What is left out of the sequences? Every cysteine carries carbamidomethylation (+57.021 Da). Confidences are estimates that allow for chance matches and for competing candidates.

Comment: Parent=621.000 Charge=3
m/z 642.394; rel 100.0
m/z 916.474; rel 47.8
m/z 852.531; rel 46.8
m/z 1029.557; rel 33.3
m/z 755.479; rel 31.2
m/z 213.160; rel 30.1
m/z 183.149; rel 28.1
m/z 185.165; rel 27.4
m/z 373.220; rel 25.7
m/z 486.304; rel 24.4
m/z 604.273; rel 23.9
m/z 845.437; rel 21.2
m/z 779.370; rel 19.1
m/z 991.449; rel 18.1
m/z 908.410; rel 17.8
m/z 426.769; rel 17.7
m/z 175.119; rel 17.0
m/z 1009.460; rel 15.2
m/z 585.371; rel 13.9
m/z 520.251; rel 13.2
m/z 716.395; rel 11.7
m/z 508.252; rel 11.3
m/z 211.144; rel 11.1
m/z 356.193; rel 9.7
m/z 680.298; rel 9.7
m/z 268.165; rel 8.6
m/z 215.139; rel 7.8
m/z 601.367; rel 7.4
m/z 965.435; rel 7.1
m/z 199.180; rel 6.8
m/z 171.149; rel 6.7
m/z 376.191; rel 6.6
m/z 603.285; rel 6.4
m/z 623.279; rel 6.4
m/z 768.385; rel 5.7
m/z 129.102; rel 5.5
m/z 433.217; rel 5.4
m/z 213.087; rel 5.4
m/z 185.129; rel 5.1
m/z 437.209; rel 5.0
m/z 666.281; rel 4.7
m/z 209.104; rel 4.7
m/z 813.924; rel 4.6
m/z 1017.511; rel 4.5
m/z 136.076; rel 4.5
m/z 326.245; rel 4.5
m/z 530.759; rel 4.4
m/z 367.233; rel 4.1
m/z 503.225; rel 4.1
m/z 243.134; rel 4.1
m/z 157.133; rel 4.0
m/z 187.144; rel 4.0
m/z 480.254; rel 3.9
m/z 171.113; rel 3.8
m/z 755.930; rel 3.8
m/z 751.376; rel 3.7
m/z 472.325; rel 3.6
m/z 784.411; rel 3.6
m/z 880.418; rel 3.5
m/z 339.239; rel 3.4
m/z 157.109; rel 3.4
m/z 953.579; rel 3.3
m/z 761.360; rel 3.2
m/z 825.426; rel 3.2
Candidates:
1) LEGHADGVETPLGVLPTR	0.99
Intensity explained: 59%
Bond coverage: 13 of 17
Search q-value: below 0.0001
Protein: Phosphoenolpyruvate carboxykinase [GTP] (pckG, Q0RCJ7)
Neutral mass: 1859.978 Da
Residues the ladder does not order: L1-E2, G3-A5, P16-T17
Matched peaks:
- 175.119: y1
- 373.220: y3
- 486.304: y4
- 585.371: y5
- 642.394: y6
- 755.479: y7
- 852.531: y8
- 426.769: y8(2+)
- 953.579: y9
- 243.134: b2
- 508.252: b5
- 623.279: b6
- 680.298: b7
- 779.370: b8
- 908.410: b9
- 1009.460: b10
- 157.109: y1-18
- 356.193: y3-17
- 761.360: b8-18
- 991.449: b10-18
- 784.411: b16-18(2+)
- 215.139: a2
- 480.254: a5
- 751.376: a8
- 880.418: a9
- 171.113: int. LG
- 183.149: int. PL-28
- 209.104: int. HA
- 211.144: int. PL
- 268.165: int. PLG
- 367.233: int. PLGV
Another precursor seems to contribute: VLIAEDEALIR, 2+, precursor 621.36. Ions: b2 213.160, b3 326.245, y4 472.325, y5 601.367, y6 716.395, y7 845.437, y8 916.474, y9 1029.557

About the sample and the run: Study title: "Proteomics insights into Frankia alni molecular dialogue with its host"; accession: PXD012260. Species: Frankia alni ACN14a. Sample details: strain: ACN14a. The sample was digested using trypsin. Source instrument: Q Exactive.